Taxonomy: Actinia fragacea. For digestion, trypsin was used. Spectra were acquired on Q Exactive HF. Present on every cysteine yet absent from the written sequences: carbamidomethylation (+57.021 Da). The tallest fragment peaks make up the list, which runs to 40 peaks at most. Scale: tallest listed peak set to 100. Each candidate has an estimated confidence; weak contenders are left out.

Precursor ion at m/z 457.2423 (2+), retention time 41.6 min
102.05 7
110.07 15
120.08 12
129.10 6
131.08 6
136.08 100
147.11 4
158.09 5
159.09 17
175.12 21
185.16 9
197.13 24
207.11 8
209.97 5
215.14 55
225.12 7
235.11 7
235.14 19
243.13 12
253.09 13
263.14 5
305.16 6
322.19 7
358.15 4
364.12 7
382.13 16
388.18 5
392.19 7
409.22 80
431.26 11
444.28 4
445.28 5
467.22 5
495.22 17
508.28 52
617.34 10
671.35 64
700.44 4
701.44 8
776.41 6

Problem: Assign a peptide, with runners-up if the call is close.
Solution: ELYVSFR
How sure: 0.99

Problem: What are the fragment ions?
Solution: a1 (102.05), immonium F (120.08), immonium Y (136.08), y1-NH3 (158.09), y1 (175.12), SF-CO internal (207.11), a2 (215.14), b2-H2O (225.12), SF internal (235.11), YV-CO internal (235.14), b2 (243.13), YV internal (263.14), y2-NH3 (305.16), y2 (322.19), b3-H2O (388.18), y3-NH3 (392.19), y3 (409.22), y4 (508.28), y5 (671.35)
Probably co-isolated: HDEIVSAWGNLK, charge 3, m/z 456.90; its peaks: y1 (147.11), b2 (253.09), b3 (382.13), y4 (431.26), b4 (495.22), y5 (617.34)